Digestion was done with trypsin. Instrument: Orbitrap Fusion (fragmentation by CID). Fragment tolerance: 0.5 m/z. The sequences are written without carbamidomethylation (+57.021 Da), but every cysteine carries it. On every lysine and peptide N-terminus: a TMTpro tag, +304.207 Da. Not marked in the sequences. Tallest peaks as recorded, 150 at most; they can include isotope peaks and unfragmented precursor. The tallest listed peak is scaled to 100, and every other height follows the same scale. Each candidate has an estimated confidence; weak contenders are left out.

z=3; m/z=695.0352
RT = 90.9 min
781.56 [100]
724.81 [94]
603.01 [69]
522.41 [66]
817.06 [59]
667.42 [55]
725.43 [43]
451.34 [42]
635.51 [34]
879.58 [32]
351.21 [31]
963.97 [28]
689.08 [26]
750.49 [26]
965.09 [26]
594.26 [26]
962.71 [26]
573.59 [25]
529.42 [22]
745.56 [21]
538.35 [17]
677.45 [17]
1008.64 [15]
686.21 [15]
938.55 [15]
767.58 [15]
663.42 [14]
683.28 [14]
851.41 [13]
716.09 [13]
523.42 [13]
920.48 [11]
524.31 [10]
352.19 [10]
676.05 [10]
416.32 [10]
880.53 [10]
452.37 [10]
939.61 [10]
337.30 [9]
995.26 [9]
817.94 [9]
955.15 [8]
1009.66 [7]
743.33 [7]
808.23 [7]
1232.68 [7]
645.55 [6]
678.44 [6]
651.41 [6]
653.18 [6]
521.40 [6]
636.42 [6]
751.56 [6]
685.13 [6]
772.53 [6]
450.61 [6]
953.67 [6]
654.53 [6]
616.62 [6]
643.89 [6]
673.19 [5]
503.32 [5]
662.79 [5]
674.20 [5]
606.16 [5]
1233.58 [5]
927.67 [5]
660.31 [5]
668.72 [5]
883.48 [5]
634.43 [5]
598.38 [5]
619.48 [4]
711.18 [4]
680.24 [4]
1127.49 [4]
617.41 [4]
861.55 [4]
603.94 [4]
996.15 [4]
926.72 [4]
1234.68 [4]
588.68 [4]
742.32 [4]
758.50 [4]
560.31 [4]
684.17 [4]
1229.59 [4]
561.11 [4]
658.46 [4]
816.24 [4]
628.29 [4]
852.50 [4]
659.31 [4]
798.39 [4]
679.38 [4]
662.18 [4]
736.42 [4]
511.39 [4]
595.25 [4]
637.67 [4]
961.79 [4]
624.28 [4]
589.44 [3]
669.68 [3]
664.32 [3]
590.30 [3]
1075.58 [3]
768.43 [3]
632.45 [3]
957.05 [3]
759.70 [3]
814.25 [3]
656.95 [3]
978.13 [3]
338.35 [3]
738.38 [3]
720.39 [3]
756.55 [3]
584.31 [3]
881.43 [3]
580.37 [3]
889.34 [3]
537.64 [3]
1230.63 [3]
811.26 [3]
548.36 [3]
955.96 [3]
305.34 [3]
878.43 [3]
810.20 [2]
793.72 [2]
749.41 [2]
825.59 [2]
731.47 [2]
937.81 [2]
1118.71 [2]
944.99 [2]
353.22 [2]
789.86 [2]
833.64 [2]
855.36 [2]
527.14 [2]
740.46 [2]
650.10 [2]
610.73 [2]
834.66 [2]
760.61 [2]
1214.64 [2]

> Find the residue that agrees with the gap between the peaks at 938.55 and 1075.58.
Subtraction gives 137.03, which matches the residue mass of histidine (H) (137.06).

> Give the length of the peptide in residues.
Peptide length = 14 residues.

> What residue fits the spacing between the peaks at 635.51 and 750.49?
The step is 114.98; aspartate (D) has residue mass 115.03 and matches it.

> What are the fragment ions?
- 451.34: y1
- 522.41: y2
- 635.51: y3
- 750.49: y4
- 879.58: y5
- 1008.64: y6
- 573.59: y7^2+
- 1232.68: y8
- 745.56: y11^2+
- 594.26: b3
- 651.41: b4
- 738.38: b5
- 851.41: b6
- 938.55: b7
- 1075.58: b8
- 538.35: b8^2+
- 603.01: b9^2+
- 667.42: b10^2+
- 724.81: b11^2+
- 781.56: b12^2+
- 817.06: b13^2+
- 920.48: b7-H2O
- 529.42: b8-H2O^2+
- 716.09: b11-H2O^2+
- 689.08: prec-H2O^3+
- 452.37: y1 M+1
- 523.42: y2 M+1
- 595.25: b3 M+1
- 636.42: y3 M+1
- 751.56: y4 M+1
- 852.50: b6 M+1
- 880.53: y5 M+1
- 939.61: b7 M+1
- 1009.66: y6 M+1
- 1233.58: y8 M+1

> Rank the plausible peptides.
SSDGSLSHEEDLAK
Confidence: 99%
Alternatives: n/a

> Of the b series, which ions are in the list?
b3, b4, b5, b6, b7, b8, b9, b10, b11, b12 and b13.